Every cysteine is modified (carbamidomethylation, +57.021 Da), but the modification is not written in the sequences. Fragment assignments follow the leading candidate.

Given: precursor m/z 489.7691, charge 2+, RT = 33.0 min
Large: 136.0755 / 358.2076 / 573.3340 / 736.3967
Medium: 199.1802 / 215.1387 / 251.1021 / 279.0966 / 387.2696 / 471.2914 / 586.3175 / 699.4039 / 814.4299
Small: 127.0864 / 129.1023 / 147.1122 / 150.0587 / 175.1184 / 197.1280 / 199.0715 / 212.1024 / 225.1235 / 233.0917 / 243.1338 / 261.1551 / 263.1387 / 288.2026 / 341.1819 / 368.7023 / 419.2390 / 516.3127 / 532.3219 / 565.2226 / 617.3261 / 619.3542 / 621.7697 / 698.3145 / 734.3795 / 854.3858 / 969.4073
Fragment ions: {"136.0755": "imm Y", "175.1184": "y1", "215.1387": "a2", "225.1235": "b2-H2O", "243.1338": "b2", "288.2026": "y2", "368.7023": "y6(2+)", "387.2696": "y3", "516.3127": "y4", "573.3340": "y5", "736.3967": "y6"}
Likeliest peptide: ELYGEVIR
Match confidence: 0.99
Other candidates: none close
PTMs: none
Error: +5.6 ppm
Explained intensity: 49%
Source protein: Phosphatidylinositol 3,4,5-trisphosphate 5-phosphatase 1 (INPP5D, Q92835)
Location: 219-226
Protein's organism: Homo sapiens
Order taken from the database: E1-L2
Another precursor seems to contribute: YDIDLPNK/2 at m/z 489.25, with y1 147.1122, y2 261.1551, b2 279.0966, y3 358.2076, y4 471.2914, y5 586.3175, y6 699.4039, y7 814.4299

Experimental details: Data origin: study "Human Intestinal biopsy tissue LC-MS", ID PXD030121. The analysed material came from Homo sapiens. Experimental condition: material: colon biopsy tissue; clinical group: severe ulcerative colitis; treatment: none (no infliximab history). Cleaved with trypsin. For these measurements the instrument was Orbitrap Exploris 480 and fragmentation was done by HCD.